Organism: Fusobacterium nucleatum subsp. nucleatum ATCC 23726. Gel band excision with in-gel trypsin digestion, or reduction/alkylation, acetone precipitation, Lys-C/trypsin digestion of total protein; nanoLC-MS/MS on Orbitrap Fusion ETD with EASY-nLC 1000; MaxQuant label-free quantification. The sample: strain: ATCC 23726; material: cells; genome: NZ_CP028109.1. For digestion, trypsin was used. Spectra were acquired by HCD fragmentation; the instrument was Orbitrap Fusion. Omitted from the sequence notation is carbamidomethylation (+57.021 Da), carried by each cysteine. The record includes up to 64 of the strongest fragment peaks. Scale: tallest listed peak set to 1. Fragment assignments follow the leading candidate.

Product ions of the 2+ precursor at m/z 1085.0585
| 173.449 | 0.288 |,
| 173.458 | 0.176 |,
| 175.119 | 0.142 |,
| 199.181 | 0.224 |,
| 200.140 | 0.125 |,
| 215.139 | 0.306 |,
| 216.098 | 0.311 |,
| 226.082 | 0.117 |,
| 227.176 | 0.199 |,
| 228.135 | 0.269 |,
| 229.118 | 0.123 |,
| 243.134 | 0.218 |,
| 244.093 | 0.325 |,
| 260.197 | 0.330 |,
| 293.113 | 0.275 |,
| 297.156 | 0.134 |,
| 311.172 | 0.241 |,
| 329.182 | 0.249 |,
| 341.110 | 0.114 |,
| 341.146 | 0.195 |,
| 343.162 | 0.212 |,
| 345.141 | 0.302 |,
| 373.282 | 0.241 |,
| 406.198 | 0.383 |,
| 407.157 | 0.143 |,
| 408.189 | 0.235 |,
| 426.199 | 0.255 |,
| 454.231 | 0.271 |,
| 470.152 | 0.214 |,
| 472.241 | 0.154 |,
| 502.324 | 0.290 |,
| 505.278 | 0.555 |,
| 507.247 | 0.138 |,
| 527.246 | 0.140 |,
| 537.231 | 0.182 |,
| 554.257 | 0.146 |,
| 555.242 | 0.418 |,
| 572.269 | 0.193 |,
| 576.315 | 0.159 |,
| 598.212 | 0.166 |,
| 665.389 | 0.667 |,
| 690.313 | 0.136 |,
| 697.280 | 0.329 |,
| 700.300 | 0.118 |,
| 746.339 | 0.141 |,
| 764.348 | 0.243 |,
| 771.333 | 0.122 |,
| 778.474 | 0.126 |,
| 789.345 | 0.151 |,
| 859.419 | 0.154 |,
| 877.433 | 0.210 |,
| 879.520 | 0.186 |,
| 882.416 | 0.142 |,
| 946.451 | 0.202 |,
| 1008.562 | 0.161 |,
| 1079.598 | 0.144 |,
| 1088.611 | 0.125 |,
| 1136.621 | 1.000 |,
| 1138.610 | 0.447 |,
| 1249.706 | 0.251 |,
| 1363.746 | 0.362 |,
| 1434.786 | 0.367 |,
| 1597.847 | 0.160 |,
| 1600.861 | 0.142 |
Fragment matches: 199.181 (II-CO internal) | 200.140 (a3) | 215.139 (LT internal) | 216.098 (TN internal) | 226.082 (NE-H2O internal) | 227.176 (II internal) | 228.135 (b3) | 243.134 (EI internal) | 244.093 (NE internal) | 260.197 (y2) | 293.113 (EY internal) | 311.172 (b4-H2O) | 329.182 (b4) | 345.141 (TNE internal) | 373.282 (y3) | 406.198 (IYE internal) | 407.157 (NEY internal) | 426.199 (b5-NH3) | 502.324 (y4) | 507.247 (ETIY internal) | 554.257 (b6-H2O) | 555.242 (b6-NH3) | 572.269 (b6) | 665.389 (y5) | 778.474 (y6) | 789.345 (b8-NH3) | 879.520 (y7) | 1008.562 (y8) | 1079.598 (y9) | 1136.621 (y10) | 1249.706 (y11) | 1363.746 (y12) | 1434.786 (y13) | 1597.847 (y14)
Rank 1: GGLTNEYANIGAETIYEIIK, 0.99
PTMs: none | Calculated monoisotopic mass: 2168.1001 Da | Precursor error: +1.1 ppm | Backbone bonds with an ion: 15 of 19 | Protein: Serine/threonine protein kinase (HMPREF0397_2114, D5RFX9) | Residues: 242-261 | Order not fixed by the main ion series: G1-L3, N5-E6, I19-K20